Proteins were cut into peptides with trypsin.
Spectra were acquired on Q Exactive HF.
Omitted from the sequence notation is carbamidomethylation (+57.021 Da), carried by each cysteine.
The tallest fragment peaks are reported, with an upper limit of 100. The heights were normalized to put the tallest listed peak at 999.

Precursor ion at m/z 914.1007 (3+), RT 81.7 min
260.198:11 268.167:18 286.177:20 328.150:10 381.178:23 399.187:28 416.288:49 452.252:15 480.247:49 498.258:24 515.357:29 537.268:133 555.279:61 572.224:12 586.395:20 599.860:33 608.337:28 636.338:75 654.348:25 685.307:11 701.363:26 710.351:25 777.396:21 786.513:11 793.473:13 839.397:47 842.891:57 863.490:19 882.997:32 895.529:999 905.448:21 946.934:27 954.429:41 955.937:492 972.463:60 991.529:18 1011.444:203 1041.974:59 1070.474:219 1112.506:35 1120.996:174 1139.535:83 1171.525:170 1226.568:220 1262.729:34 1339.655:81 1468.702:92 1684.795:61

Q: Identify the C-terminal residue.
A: Arginine, R.

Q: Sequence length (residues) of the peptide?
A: Length: 26 residues.

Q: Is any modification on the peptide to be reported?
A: No, none to report.

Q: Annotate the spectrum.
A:
y(6)	710.35
y(7)	839.40
y(8)	954.43
y(9)	1011.44
y(10)	1139.54
y(11)	1226.57
y(12)	1339.66
y(13)	1468.70
y(15)	1684.80
y(15)++	842.89
y(17)++	955.94
y(19)++	1041.97
y(20)++	1070.47
y(21)++	1121.00
y(22)++	1171.53
b(3)	286.18
y(17)-H2O++	946.93
b(3)-H2O	268.17
int(PESEE)	572.22
int(PESEEL)	685.31

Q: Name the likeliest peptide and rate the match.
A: ALTLTTGGDPESEELSKGDETSSPYR
Reliability: firm, 99%

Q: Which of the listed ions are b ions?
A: b3.

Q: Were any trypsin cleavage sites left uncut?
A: 1 left uncut: after K17.

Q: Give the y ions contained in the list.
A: y6, y7, y8, y9, y10, y11, y12, y13, y15, y17, y19, y20, y21 and y22.